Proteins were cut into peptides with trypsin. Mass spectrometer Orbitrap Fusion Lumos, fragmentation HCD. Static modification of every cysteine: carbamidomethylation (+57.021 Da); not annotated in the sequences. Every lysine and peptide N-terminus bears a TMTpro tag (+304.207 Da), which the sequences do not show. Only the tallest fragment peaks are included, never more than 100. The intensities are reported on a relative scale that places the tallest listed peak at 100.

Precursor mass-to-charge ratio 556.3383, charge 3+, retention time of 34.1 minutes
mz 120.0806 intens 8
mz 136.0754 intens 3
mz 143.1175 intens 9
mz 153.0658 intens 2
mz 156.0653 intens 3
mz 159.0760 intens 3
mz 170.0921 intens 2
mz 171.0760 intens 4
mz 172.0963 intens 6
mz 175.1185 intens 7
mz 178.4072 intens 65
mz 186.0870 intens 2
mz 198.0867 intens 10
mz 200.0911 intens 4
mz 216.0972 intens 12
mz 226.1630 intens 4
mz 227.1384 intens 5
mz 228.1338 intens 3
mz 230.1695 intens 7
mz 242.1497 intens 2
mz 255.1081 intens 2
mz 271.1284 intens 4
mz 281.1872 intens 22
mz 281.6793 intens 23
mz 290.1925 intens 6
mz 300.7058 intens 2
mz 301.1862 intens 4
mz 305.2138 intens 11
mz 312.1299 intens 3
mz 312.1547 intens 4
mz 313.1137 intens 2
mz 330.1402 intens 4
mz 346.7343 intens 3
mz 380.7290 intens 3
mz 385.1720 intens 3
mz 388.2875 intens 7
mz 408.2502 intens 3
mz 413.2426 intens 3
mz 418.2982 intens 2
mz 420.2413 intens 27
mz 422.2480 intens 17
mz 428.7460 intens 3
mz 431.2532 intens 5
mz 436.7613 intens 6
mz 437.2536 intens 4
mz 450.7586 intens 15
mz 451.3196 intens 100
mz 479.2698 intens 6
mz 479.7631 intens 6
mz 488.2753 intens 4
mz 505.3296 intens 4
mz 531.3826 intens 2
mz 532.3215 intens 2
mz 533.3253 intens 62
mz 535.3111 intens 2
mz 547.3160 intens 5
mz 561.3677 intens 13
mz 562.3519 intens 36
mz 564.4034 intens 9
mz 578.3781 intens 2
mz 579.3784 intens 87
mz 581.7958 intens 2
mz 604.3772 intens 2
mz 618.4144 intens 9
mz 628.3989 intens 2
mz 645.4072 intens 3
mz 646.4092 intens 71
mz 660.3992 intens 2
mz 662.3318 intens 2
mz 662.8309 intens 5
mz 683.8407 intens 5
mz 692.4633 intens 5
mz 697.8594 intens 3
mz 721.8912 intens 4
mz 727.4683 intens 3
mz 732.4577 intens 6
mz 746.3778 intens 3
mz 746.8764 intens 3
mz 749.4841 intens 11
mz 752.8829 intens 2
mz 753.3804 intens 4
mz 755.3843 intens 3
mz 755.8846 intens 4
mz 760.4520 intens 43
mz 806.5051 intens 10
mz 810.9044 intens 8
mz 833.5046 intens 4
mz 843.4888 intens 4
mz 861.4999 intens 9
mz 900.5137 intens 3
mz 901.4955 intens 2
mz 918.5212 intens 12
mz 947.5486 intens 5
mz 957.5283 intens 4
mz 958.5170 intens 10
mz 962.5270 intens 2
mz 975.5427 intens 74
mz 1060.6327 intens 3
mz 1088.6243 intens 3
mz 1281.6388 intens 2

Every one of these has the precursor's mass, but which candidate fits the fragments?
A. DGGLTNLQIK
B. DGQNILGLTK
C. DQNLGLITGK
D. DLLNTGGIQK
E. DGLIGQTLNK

D = DLLNTGGIQK. Number of matched b and y ions: 7 for A, 3 for B, 4 for C, 16 for D and 4 for E.

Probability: 0.99
Annotation: 159.08 = int TG, 198.09 = int NT-H2O, 216.10 = int NT, 226.16 = y1²⁺, 228.13 = int LN, 242.15 = int IQ, 281.68 = y2-NH3²⁺, 290.19 = y2²⁺, 305.21 = tag ion, 330.14 = int NTGG, 346.73 = y3²⁺, 420.24 = b1, 451.32 = y1, 505.33 = a2, 533.33 = b2, 561.37 = y2-H2O, 562.35 = y2-NH3, 579.38 = y2, 618.41 = a3, 628.40 = b3-H2O, 646.41 = b3, 692.46 = y3, 732.46 = y4-NH3, 749.48 = y4, 760.45 = b4, 806.51 = y5, 833.50 = a5, 843.49 = b5-H2O, 861.50 = b5, 900.51 = b6-H2O, 901.50 = b6-NH3, 918.52 = b6, 947.55 = a7, 957.53 = b7-H2O, 958.52 = b7-NH3, 975.54 = b7, 1060.63 = a8, 1088.62 = b8